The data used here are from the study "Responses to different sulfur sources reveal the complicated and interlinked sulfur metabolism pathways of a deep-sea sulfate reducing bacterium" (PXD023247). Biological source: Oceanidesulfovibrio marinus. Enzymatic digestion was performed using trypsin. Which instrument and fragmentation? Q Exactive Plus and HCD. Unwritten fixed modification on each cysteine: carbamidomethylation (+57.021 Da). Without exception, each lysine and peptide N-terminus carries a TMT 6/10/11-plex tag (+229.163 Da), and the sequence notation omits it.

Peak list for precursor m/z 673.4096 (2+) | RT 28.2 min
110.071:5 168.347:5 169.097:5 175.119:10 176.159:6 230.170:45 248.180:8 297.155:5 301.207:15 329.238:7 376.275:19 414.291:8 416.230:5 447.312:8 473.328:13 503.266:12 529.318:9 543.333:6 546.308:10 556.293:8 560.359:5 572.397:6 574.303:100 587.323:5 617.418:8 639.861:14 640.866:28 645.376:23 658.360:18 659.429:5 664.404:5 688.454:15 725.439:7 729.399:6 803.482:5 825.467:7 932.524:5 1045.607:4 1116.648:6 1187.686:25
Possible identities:
- DALEQALK	65%
- ADLEQALK	10%
- DALEAQLK	10%
Observed mass: 1344.805 Da
Assignments (first sequence):
230.170,intact tag
376.275,y1
416.230,b2
529.318,b3
658.360,b4
664.404,prec-18^2
688.454,y4